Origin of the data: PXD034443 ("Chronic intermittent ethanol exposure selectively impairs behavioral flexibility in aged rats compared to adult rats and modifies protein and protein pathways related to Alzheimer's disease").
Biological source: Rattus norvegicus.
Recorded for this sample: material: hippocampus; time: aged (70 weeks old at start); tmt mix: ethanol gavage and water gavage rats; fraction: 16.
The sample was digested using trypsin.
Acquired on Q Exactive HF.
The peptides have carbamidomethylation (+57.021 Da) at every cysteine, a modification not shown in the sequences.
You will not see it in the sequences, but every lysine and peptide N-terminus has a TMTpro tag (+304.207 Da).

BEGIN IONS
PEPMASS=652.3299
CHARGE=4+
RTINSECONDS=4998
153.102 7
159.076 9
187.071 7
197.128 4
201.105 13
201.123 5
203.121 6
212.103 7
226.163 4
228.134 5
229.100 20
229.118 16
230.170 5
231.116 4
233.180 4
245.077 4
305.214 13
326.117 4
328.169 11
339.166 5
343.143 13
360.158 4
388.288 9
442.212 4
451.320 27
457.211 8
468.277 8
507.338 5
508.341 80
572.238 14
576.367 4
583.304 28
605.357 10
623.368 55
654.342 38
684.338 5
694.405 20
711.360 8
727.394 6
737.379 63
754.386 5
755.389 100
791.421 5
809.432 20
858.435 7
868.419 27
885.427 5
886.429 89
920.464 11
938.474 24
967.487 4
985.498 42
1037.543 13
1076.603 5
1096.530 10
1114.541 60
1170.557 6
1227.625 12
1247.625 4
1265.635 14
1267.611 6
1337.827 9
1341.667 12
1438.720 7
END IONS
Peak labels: {"y1 +K": 451.320, "y1^2": 226.163, "y2 +G": 508.341, "y3 +D": 623.368, "y4 +A": 694.405, "y5 +D": 809.432, "y6 +E": 938.474, "y7 +V": 1037.543, "y9 +PM": 1265.635, "b1 +Y": 468.277, "b2 +D": 583.304, "b3 +A": 654.342, "b4 +T": 755.389, "b5 +M": 886.429, "b6 +V": 985.498, "b7 +E": 1114.541, "b8 +I": 1227.625, "b9 +N": 1341.667, "b10 +P": 1438.720, "y3-H2O": 605.357, "y5-H2O": 791.421, "y6-H2O": 920.464, "y9-H2O": 1247.625, "b4-H2O": 737.379, "b5-H2O": 868.419, "b6-H2O": 967.487, "b7-H2O": 1096.530, "a4": 727.394, "a5": 858.435, "DA-CO internal": 159.076, "DA internal": 187.071, "PM-CO internal": 201.105, "VE-CO internal": 201.123, "MV-CO internal": 203.121, "NP internal": 212.103, "IN internal": 228.134, "PM internal": 229.100, "VE internal": 229.118, "MV internal": 231.116, "ED internal": 245.077, "PMV internal": 328.169, "NPM internal": 343.143, "MVE internal": 360.158, "NPMV internal": 442.212, "PMVE internal": 457.211, "PMVED internal": 572.238, "tag ion": 305.214}
Leading candidate: YDATMVEINPMVEDADGK
Assignment confidence: very strong, 99%
PTMs: only the fixed ones
Chemical formula: C100[13C]14H182N22[15N]4O38S2
Calculated monoisotopic mass: 2605.2901 Da
Bond coverage: 17 of 17
Residues the ladder does not order: none